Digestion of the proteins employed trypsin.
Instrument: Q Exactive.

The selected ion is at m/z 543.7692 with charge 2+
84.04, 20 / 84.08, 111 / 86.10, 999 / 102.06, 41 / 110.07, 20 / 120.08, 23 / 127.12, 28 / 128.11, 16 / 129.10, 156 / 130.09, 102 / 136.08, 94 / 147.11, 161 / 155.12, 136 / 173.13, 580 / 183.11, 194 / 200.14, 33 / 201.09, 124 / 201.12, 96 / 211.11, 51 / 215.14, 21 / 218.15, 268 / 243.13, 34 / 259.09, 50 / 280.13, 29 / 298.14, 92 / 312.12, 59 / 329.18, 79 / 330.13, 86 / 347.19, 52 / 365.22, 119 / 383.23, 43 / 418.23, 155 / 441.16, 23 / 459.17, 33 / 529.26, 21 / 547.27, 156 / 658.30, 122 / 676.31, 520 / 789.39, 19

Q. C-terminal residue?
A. Residue: lysine (K).

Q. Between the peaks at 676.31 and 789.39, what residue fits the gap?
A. Observed 113.08, residue mass 113.08, matched to leucine or isoleucine (L/I).

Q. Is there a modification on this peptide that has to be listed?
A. Yes. Modification list: cyclisation to pyroglutamate on the N-terminus.

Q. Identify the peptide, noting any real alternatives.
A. [Gln->pyro-Glu]-QVSIEEAEAK
ID confidence: 99%

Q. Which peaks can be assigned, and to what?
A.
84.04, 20 a1 / 84.08, 111 Imm-K-NH3 / 86.10, 999 Imm-L/I / 102.06, 41 Imm-E / 110.07, 20 none / 120.08, 23 none / 127.12, 28 none / 128.11, 16 none / 129.10, 156 y1-H2O / 130.09, 102 y1-NH3 / 136.08, 94 none / 147.11, 161 y1 / 155.12, 136 none / 173.13, 580 none / 183.11, 194 a2 / 200.14, 33 y2-H2O / 201.09, 124 int(EA) / 201.12, 96 y2-NH3 / 211.11, 51 b2 / 215.14, 21 int(IE-CO) / 218.15, 268 y2 / 243.13, 34 int(IE) / 259.09, 50 int(EE) / 280.13, 29 b3-H2O / 298.14, 92 b3 / 312.12, 59 int(EEA-H2O) / 329.18, 79 y3-H2O / 330.13, 86 int(EEA) / 347.19, 52 y3 / 365.22, 119 none / 383.23, 43 none / 418.23, 155 y4 / 441.16, 23 none / 459.17, 33 int(EEAE) / 529.26, 21 y5-H2O / 547.27, 156 y5 / 658.30, 122 y6-H2O / 676.31, 520 y6 / 789.39, 19 y7

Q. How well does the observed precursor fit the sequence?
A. The deviation from the calculated m/z of 543.7693 is -0.2 ppm.